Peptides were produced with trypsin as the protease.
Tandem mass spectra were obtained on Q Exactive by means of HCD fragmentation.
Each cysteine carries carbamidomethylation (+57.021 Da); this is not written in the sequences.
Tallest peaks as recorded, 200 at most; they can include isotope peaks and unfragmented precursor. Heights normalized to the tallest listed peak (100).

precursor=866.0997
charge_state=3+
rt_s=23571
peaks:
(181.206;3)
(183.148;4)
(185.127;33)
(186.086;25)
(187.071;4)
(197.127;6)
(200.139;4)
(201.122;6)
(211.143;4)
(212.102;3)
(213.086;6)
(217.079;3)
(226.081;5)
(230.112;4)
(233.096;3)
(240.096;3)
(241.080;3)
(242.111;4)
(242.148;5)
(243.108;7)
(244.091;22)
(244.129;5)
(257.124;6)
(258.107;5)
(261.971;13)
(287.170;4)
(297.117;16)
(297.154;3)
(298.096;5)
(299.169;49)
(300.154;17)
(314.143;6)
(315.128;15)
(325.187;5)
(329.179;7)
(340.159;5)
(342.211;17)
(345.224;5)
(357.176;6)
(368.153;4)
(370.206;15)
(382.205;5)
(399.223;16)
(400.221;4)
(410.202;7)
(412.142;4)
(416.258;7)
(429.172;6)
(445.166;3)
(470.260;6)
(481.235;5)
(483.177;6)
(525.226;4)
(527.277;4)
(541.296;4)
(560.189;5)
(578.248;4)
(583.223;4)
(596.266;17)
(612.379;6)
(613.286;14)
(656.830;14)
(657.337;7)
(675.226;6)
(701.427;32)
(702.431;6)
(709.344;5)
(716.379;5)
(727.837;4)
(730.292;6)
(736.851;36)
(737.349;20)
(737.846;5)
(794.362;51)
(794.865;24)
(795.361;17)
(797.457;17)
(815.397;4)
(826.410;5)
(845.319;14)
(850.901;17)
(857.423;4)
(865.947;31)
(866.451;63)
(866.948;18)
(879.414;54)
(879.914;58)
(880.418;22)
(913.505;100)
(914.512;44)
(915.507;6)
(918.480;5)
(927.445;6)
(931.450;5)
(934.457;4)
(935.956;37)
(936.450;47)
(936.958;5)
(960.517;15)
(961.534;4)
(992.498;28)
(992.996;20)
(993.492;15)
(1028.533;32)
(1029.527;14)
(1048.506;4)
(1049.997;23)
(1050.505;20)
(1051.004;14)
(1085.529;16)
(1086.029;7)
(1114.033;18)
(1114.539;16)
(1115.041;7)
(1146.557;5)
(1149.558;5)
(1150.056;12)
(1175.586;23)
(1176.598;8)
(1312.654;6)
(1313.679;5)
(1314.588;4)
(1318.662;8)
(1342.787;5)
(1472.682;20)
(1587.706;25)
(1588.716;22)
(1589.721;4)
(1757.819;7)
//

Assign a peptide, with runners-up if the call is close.
LANAGADIIGIN[Deamidated]CHFDPDATLAGIR
Conf.: confident, 99%

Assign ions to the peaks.
y3 = 345.22, y4 = 416.26, y7 = 701.43, y9 = 913.51, y10 = 1028.53, y11 = 1175.59, y12 = 1312.65, y12(2+) = 656.83, y13 = 1472.68, y13(2+) = 736.85, y14 = 1587.71, y14(2+) = 794.36, y15(2+) = 850.90, y16 = 1757.82, y16(2+) = 879.41, y17(2+) = 935.96, y18(2+) = 992.50, y19(2+) = 1050.00, y20(2+) = 1085.53, y21(2+) = 1114.03, y22(2+) = 1149.56, b2 = 185.13, b3 = 299.17, b4 = 370.21, b7 = 613.29, y6-18 = 612.38, y7-18(2+) = 342.21, y8-17(2+) = 400.22, y13-18(2+) = 727.84, y17-17(2+) = 927.45, b5-17 = 410.20, b6-17 = 481.24, b7-17 = 596.27, b8-17 = 709.34, AN internal = 186.09, AD internal = 187.07, DP internal = 213.09, LAG internal = 242.15, NAG internal = 243.11, GAD internal = 244.09, ANA internal = 257.12, CH internal = 298.10, ADI internal = 300.15, ANAG internal = 314.14, AGAD internal = 315.13, GADI internal = 357.18, DIIG internal = 399.22, CHF internal = 445.17, N[Deamidated]CHF internal = 560.19, y12(2+)+i = 657.34, y7+i = 702.43, y13(2+)+i = 737.35, y13(2+)+2i = 737.85, y14(2+)+i = 794.87, y14(2+)+2i = 795.36, y16(2+)+i = 879.91, y16(2+)+2i = 880.42, y9+i = 914.51, y9+2i = 915.51, y17(2+)+i = 936.45, y17(2+)+2i = 936.96, y18(2+)+i = 993.00, y18(2+)+2i = 993.49, y10+i = 1029.53, y19(2+)+i = 1050.51, y19(2+)+2i = 1051.00, y20(2+)+i = 1086.03, y21(2+)+i = 1114.54, y21(2+)+2i = 1115.04, y22(2+)+i = 1150.06, y11+i = 1176.60, y14+i = 1588.72, y14+2i = 1589.72